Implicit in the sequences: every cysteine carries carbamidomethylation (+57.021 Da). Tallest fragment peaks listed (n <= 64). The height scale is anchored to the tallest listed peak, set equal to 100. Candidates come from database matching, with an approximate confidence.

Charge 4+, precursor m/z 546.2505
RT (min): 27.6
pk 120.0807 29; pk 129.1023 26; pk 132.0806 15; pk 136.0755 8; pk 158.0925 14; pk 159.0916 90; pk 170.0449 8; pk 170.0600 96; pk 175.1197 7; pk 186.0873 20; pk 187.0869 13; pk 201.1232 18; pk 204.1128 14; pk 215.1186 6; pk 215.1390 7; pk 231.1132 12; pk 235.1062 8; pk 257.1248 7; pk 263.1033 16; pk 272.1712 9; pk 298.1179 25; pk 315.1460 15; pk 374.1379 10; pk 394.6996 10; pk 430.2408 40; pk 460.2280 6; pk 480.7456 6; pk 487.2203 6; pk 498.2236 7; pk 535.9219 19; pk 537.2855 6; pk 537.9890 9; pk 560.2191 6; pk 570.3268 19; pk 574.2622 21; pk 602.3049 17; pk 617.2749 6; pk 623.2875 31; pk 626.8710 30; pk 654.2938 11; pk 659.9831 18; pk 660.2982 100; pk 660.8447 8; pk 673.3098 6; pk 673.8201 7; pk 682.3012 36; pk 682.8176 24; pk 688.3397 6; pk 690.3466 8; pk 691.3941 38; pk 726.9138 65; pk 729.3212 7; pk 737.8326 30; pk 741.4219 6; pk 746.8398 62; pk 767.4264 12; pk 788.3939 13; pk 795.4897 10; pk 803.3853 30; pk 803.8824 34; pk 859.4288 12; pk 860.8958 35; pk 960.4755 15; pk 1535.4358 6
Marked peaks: 120.08 (Imm-F); 158.09 (y1-NH3); 159.09 (Imm-W); 175.12 (y1); 235.11 (internal FD-CO); 263.10 (internal FD); 272.17 (y2); 298.12 (b2-NH3); 315.15 (b2); 394.70 (y7++); 430.24 (y4); 480.75 (y9++); 498.22 (y13+++); 535.92 (y14+++); 560.22 (b4-NH3); 574.26 (y15+++); 602.30 (y11++); 623.29 (y16+++); 660.30 (y6); 673.31 (b5-NH3); 737.83 (y13-H2O++); 746.84 (y13++); 788.39 (y7); 803.39 (y14++); 803.88 (y14++ iso1); 859.43 (y8); 860.90 (y15++); 960.48 (y9)
Peptide: WQFDIECDKTAKDDSAPR
Confidence: 99%
PTMs: only the fixed ones
Formula: C93H140N26O33S
Cleavages seen: 12 of 17
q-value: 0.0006
Order taken from the database: W1-Q2, E6-C7, D8-K9, S15-A16

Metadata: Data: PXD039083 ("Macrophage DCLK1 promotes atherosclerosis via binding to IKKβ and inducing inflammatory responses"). Origin (species): Homo sapiens. Conditions of this sample: strain: HEK293T; material: cell lysate immunoprecipitate; genotype: Flag-DCLK1 overexpression; extract: co-immunoprecipitation. The proteins had been digested by trypsin. Fragmentation by HCD; spectra measured on Q Exactive Plus.